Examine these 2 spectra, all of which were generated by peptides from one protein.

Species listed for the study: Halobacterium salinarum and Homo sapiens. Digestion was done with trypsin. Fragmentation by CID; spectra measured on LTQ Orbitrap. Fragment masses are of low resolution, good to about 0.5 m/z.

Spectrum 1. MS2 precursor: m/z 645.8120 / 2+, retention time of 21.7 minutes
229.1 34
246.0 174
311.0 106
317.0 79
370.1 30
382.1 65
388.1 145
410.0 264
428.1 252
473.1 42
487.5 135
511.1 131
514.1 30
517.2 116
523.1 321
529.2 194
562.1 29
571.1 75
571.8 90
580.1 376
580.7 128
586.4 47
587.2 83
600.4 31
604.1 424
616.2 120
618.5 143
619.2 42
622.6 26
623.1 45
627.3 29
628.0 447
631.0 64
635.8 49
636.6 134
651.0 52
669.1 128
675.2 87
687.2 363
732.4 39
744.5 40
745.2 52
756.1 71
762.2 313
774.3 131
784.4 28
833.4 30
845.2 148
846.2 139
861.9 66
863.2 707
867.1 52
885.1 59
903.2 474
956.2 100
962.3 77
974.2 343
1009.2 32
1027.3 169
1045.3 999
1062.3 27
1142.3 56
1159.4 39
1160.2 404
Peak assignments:
- y2 +NL, 246.0
- y3 +A, 317.0
- y4 +A, 388.1
- y5 +E, 517.2
- y6 +S, 604.1
- y7 +A, 675.2
- y8 +S, 762.2
- y9 +T, 863.2
- y10 +V, 962.3
- b4, 428.1
- b5 +T, 529.2
- b6 +S, 616.2
- b7 +A, 687.2
- b8 +S, 774.3
- b9 +E, 903.2
- b10 +A, 974.2
- b11 +A, 1045.3
- b12 +N, 1159.4
- y4-18, 370.1
- y6-17, 587.2
- y8-17, 745.2
- y9-18, 845.2
- b3-18, 311.0
- b4-18, 410.0
- b5-18, 511.1
- b7-18, 669.1
- b10-18, 956.2
- b11-18, 1027.3
- b12-17, 1142.3
- precursor-18^2+, 636.6
Best hit: EQAVTSASEAANL
P(correct): 99%

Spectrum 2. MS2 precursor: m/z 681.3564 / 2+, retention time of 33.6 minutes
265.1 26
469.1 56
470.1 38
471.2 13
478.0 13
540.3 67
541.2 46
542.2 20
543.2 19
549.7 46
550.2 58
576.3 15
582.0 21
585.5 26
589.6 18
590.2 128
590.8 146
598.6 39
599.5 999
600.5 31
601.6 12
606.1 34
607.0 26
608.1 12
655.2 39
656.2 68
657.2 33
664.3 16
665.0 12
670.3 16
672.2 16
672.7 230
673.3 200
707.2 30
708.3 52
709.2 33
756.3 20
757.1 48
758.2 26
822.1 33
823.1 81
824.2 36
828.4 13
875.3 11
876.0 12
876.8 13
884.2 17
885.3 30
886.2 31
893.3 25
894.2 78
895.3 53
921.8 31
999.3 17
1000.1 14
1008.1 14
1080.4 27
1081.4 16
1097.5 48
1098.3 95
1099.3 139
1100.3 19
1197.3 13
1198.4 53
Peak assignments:
- y2 +VF, 265.1
- y6, 606.1
- y7 +T, 707.2
- y9 +AD, 893.3
- b4, 469.1
- b5 +A, 540.3
- b6 +D, 655.2
- b11, 1097.5
- b11-17, 1080.4
- precursor-17^2+, 673.3
- b11-17 isotope, 1081.4
Best hit: VQQIADTGANVVF
P(correct): 99%

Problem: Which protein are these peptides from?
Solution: Thermosome subunit beta (thsB, Q9HNI0, Halobacterium salinarum).

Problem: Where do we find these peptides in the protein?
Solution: VQQIADTGANVVF (284-296), EQAVTSASEAANL (505-517).

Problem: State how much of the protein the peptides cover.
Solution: Sequence coverage is 5% (26 of 556 residues).